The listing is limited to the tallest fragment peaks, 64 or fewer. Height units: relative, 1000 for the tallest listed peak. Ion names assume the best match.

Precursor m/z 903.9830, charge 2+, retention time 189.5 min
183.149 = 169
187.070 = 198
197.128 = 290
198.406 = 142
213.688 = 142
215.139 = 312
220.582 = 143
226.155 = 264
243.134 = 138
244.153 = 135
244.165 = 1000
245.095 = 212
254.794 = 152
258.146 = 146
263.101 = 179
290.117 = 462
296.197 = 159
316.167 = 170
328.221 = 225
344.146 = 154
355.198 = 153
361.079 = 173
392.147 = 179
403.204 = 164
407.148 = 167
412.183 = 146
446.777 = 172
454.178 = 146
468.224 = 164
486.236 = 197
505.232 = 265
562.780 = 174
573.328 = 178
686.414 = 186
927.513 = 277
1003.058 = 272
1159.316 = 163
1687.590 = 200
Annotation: 244.17: y2 | 290.12: b3 | 505.23: int(LFDE) | 226.16: y2-H2O | 486.24: b5-H2O | 686.41: y6 | 392.15: int(FDE) | 573.33: y5 | 403.20: b4
Proposed peptide: TGMITLLFDEITIDPK 90%
Mods: none
Error: +1.6 ppm
Intensity explained: 35%
Backbone bonds with an ion: 5 of 15
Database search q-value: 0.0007
Taxon: Chlorobaculum tepidum

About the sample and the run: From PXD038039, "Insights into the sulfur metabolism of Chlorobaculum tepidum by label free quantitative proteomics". The biological source of the sample is Chlorobaculum tepidum TLS. Experimental condition: material: whole cell lysate; time: 20 hours post incubation. Proteins were proteolysed with trypsin. The spectra were recorded with HCD fragmentation.